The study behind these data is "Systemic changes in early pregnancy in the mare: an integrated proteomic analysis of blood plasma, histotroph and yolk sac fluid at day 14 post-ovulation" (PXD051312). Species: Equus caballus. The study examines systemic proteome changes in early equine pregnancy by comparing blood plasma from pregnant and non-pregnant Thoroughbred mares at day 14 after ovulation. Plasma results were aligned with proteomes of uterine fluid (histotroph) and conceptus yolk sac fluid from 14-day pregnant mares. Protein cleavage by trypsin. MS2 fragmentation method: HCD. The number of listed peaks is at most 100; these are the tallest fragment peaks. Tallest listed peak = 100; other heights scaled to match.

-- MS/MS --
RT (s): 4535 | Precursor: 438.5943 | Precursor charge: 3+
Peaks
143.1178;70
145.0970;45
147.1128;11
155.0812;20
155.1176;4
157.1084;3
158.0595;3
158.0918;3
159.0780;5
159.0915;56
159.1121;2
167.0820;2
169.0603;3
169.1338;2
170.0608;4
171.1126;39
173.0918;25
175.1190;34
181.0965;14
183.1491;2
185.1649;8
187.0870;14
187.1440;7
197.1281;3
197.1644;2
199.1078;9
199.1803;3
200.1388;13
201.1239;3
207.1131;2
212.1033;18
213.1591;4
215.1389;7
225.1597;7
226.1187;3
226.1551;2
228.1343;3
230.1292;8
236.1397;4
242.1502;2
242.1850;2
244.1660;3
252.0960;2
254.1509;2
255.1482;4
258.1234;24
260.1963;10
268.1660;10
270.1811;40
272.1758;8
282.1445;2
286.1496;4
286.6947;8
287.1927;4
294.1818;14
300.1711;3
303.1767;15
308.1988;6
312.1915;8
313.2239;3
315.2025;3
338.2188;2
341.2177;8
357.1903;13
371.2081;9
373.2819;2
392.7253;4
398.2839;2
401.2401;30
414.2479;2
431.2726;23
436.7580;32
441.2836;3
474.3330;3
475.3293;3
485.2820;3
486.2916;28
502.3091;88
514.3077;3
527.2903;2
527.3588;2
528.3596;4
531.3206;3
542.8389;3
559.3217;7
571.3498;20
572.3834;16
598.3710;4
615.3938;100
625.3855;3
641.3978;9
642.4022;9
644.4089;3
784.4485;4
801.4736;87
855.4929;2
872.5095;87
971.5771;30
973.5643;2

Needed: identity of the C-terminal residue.
R (arginine).

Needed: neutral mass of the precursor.
Result 1312.761 Da; calc: (m/z − 1.00728) × 3.

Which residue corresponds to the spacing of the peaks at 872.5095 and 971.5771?
Gap: 99.0676 | Match: valine (V) | Residue mass: 99.0684

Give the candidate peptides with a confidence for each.
* ATGIVAWLAKQR 99%

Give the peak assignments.
143.1178  internal GI-CO
145.0970  a(2)
155.0812  b(2)-H2O
157.1084  y(1)-H2O
158.0918  y(1)-NH3
159.0780  internal TG
159.0915  imm. W
171.1126  internal GI
173.0918  b(2)
175.1190  y(1)
185.1649  internal IV-CO
200.1388  internal AK
212.1033  b(3)-H2O
213.1591  internal IV
230.1292  internal AW-CO
258.1234  internal AW
270.1811  internal GIV
272.1758  internal WL-CO
286.1496  y(2)-NH3
300.1711  internal WL
303.1767  y(2)
308.1988  y(5)(2+)
313.2239  internal LAK
341.2177  internal GIVA
357.1903  internal VAW
371.2081  internal AWL
392.7253  y(6)-NH3(2+)
401.2401  y(6)(2+)
414.2479  y(3)-NH3
431.2726  y(3)
436.7580  y(7)(2+)
441.2836  internal LAKQ
485.2820  y(4)-NH3
486.2916  y(8)(2+)
502.3091  y(4)
542.8389  y(9)(2+)
571.3498  y(10)(2+)
598.3710  y(5)-NH3
615.3938  y(5)
784.4485  y(6)-NH3
801.4736  y(6)
872.5095  y(7)
971.5771  y(8)

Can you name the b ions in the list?
b2.